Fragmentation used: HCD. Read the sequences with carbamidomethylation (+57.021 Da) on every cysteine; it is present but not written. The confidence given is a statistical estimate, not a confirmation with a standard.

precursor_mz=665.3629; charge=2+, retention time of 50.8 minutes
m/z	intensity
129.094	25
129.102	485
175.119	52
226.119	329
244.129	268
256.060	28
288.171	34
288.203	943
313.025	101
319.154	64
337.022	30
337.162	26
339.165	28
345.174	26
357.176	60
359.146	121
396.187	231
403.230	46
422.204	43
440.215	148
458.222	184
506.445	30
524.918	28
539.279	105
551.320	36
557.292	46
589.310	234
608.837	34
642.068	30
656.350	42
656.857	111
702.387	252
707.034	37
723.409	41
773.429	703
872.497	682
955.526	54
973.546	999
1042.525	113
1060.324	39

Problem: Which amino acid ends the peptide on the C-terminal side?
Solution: Arginine, written R.

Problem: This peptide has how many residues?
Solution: Its length is 11 residues.

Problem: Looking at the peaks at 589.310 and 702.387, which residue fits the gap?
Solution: The spacing comes out at 113.077. That corresponds to leucine or isoleucine (L/I), residue mass 113.084.

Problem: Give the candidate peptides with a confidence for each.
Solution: [Acetyl]-ADKTVALWDLR (0.99)

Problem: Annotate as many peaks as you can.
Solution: 175.119 (y1), 288.203 (y2), 403.230 (y3), 589.310 (y4), 702.387 (y5), 773.429 (y6), 872.497 (y7), 973.546 (y8), 551.320 (y9^2), 608.837 (y10^2), 357.176 (b3), 458.222 (b4), 557.292 (b5), 1042.525 (b9), 955.526 (y8-H2O), 339.165 (b3-H2O), 440.215 (b4-H2O), 539.279 (b5-H2O), 723.409 (b7-H2O), 656.350 (parent-H2O^2), 244.129 (internal DK), 345.174 (internal DKT)

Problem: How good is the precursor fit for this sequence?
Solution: Calc. m/z 665.3617, error +1.8 ppm.